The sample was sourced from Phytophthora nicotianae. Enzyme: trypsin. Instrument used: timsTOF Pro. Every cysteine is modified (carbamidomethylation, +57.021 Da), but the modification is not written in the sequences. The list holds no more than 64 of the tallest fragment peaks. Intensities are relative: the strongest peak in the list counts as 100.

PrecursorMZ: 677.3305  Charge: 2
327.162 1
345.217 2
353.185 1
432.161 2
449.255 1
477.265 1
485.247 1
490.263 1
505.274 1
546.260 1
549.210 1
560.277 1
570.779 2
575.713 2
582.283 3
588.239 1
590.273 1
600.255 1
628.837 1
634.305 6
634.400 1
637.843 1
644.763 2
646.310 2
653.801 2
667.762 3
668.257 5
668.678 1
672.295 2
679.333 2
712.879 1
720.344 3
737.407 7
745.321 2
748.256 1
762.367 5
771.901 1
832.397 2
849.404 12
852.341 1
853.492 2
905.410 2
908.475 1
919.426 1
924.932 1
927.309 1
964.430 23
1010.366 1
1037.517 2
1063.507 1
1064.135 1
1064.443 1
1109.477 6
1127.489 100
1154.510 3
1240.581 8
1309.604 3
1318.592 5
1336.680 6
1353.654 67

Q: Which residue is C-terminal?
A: Lysine (K).

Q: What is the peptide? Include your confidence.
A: LIYN(deam)SQGSVDEK (prob. 99%)

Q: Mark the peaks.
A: 490.263 [y(4)], 505.274 [b(4)], 634.305 [y(6)], 762.367 [y(7)], 849.404 [y(8)], 964.430 [y(9)], 1109.477 [y(10)-H2O], 1127.489 [y(10)], 1240.581 [y(11)], 1353.654 [precursor]

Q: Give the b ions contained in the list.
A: b4.